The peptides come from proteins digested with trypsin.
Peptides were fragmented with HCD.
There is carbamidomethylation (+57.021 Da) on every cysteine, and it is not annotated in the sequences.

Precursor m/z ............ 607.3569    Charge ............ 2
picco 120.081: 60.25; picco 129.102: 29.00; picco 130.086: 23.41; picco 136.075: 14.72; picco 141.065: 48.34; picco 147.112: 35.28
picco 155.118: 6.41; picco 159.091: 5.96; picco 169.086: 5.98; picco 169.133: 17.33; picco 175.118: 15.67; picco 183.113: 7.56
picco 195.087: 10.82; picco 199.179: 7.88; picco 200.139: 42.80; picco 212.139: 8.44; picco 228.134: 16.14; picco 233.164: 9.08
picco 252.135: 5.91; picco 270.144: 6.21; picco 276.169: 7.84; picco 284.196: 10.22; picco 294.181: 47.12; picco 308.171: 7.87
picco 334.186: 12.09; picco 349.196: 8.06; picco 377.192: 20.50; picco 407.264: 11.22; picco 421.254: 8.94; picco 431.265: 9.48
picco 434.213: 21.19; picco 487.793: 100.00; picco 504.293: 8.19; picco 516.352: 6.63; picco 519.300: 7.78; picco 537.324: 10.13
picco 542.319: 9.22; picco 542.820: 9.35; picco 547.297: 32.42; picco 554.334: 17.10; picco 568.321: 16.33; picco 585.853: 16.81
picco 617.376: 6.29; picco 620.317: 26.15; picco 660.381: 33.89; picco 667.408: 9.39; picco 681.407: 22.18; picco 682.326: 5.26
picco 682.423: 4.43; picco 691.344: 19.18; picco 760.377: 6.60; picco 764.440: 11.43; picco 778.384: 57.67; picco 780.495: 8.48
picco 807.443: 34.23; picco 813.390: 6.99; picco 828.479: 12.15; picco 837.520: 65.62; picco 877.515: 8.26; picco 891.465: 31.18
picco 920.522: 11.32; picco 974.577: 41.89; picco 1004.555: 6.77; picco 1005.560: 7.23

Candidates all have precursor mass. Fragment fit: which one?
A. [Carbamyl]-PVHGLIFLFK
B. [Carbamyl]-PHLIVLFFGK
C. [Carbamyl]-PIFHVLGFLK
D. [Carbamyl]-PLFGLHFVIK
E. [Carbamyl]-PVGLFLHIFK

[Carbamyl]-PVHGLIFLFK, listed as A. Matched b and y ion counts: 17 for A, 4 for B, 5 for C, 3 for D and 9 for E.

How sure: 99%
Peak annotations: 487.793 y8++; 837.520 y7; 120.081 F immonium; 141.065 b1; 294.181 y2; 974.577 y8; 147.112 y1; 807.443 b7; 660.381 b6; 547.297 b5; 129.102 y1-H2O; 130.086 y1-NH3; 434.213 b4; 377.192 b3; 554.334 y4; 920.522 b8; 407.264 y3; 195.087 internal HG; 284.196 internal GLI; 537.324 y9++; 431.265 internal GLIF; 667.408 y5; 421.254 internal HGLI; 780.495 y6; 212.139 a2; 349.196 a3; 308.171 internal HGL; 276.169 y2-H2O; 519.300 a5
Likely also present: NIANPTAMLLSASNMLR (3+, m/z 606.32): 175.118 y1; 228.134 b2; 620.317 y5; 778.384 y7; 813.390 b8; 891.465 y8; 1004.555 y9